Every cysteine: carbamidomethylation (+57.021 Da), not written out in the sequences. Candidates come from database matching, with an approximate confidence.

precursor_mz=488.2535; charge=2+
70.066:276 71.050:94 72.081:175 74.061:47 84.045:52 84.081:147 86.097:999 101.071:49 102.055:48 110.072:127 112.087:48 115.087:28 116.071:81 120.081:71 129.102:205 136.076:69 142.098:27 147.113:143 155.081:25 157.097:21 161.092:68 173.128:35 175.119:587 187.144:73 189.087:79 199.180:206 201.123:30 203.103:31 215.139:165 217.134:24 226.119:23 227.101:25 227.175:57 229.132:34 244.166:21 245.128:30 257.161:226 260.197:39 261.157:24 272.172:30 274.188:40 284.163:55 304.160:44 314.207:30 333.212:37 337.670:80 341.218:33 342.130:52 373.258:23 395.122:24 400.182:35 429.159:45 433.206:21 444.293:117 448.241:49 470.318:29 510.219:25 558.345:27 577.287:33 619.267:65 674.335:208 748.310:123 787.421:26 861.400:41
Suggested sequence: STLPEDSVK (prob. 99%)
Modified residues: none | Molecular formula: C41H70N10O17 | Monoisotopic mass: 974.4920 Da | Precursor mass error: +0.4 ppm | Explained intensity: 49% | Bond coverage: 6 of 8 | Species: Canis lupus | Neutral mass: 974.492 Da | Order not shown by the fragments: S1-T2, S7-V8
Labelled peaks: 70.066 P immonium, 72.081 V immonium, 74.061 T immonium, 84.045 E-H2O immonium, 84.081 K-NH3 immonium, 86.097 L/I immonium, 102.055 E immonium, 129.102 y1-H2O, 147.113 y1, 161.092 a2, 189.087 b2, 284.163 b3-H2O, 333.212 y3, 337.670 y6++, 342.130 internal PED, 429.159 internal PEDS, 448.241 y4, 577.287 y5, 674.335 y6, 787.421 y7
Apparently also in the isolation window: LLEGEEER [z=2] - 175.119 y1, 227.175 b2, 304.160 y2, 433.206 y3, 619.267 y5, 748.310 y6, 861.400 y7

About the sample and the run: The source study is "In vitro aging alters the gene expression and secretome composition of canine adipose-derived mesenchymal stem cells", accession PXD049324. Biological source: Canis lupus familiaris. Recorded for this sample: strain: adipose-derived mesenchymal stem cells; material: secretome (conditioned culture medium); health: healthy donor; medium: serum-free DMEM low glucose, 48 h; extract: TCA/deoxycholate protein precipitation, trypsin digest. Proteins were subjected to digestion with trypsin. Instrument | Q Exactive Plus.